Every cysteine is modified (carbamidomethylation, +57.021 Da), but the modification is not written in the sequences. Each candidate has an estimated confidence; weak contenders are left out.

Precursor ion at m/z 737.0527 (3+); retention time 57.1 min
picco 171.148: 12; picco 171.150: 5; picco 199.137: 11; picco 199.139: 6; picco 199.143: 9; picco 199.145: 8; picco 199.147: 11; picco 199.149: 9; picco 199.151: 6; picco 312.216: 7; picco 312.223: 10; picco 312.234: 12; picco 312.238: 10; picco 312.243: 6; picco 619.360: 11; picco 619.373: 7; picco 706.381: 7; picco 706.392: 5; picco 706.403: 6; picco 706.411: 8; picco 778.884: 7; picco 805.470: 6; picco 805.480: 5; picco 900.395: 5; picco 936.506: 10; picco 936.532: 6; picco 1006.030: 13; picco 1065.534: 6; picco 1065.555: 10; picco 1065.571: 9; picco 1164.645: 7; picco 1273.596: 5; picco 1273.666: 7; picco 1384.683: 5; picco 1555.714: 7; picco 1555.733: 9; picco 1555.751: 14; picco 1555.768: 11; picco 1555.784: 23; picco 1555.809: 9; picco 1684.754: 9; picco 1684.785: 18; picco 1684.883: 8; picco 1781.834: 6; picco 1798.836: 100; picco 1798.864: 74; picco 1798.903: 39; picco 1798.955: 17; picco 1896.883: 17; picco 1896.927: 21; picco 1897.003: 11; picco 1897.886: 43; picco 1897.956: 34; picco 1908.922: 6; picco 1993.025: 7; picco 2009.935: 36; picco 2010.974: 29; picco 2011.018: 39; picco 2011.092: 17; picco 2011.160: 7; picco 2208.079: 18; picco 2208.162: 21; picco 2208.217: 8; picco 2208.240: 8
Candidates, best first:
1. VVLVNEGNGYVEMVSPHLPR (confidence 0.99)
Formula: C98H157N27O29S
Precursor error: +0.1 ppm
Matched intensity: 28%
Backbone bonds with an ion: 11 of 19
Peptide ends: one end was not made by the enzyme
Identified fragments:
1798.864 y16
2011.018 y18
1897.956 y17
1684.785 y15
1555.768 y14
936.506 y8
312.223 b3
1065.555 y9
199.145 b2
619.373 y5
1993.025 y18-H2O
1273.666 b12
706.403 y6
1781.834 y16-NH3
805.470 y7
171.150 a2
1384.683 y12

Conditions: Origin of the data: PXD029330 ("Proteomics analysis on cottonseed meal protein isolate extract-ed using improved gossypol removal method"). Sample: Gossypium hirsutum. Sample details: material: cottonseed meal protein isolate; treatment: gossypol removal (phosphoric acid in ethanol). The proteins were cleaved with trypsin. These spectra were measured on TripleTOF 6600.